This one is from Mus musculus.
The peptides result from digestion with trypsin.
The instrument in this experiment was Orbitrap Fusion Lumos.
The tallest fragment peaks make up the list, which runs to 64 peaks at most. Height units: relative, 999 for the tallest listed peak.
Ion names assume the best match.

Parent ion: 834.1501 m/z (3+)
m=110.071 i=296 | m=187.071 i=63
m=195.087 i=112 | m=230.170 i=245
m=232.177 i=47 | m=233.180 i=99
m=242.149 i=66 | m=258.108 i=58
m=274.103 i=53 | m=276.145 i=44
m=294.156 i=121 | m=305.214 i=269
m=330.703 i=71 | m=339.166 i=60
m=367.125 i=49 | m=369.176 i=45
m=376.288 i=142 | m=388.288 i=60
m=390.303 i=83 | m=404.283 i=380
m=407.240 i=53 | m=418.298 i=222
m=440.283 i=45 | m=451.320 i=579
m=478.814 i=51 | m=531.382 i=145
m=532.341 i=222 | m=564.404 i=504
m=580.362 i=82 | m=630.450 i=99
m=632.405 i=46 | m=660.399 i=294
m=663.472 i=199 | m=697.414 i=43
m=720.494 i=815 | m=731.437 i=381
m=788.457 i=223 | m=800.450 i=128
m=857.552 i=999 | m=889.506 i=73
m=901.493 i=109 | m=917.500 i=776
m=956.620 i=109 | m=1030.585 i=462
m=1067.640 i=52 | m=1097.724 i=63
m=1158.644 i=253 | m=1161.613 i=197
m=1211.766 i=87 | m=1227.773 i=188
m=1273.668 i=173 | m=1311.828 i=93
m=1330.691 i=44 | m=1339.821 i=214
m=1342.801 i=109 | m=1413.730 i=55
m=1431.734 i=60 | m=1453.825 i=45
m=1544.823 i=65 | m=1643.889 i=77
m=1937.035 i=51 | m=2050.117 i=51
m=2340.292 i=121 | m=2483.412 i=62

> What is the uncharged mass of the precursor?
Neutral mass: 2499.428 Da; formula: (m/z − 1.00728) × 3.

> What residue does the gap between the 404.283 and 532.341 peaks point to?
Spacing 128.058 -> glutamine (Q), residue mass 128.059.

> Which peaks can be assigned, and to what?
451.320  y1
564.404  y2
663.472  y3
720.494  y4
857.552  y5
956.620  y6
478.814  y6++
1227.773  y9
1342.801  y10
404.283  b1
532.341  b2
660.399  b3
731.437  b4
788.457  b5
917.500  b6
1030.585  b7
1158.644  b8
1273.668  b9
1330.691  b10
1431.734  b11
1544.823  b12
1643.889  b13
1937.035  b16
2050.117  b17
1453.825  y11-NH3
1413.730  b11-H2O
376.288  a1
632.405  a3
889.506  a6
187.071  internal-GE
195.087  internal-HG
242.149  internal-LQ
258.108  internal-AGE
274.103  internal-N[+0.9840]GT
294.156  internal-VHG
407.240  internal-LVHG
110.071  imm H
305.214  cleaved tag

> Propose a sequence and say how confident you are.
1) [+304.2071]-VQQAGELQN[+0.9840]GTLVHGVLK[+304.2071] (firm)

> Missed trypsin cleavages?
Missed sites: 0.

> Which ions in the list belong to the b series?
b1, b2, b3, b4, b5, b6, b7, b8, b9, b10, b11, b12, b13, b16 and b17.

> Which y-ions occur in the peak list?
y1, y2, y3, y4, y5, y6, y9 and y10.

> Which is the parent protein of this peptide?
Rhotekin (Rtkn, Q8C6B2), residues 318 to 335.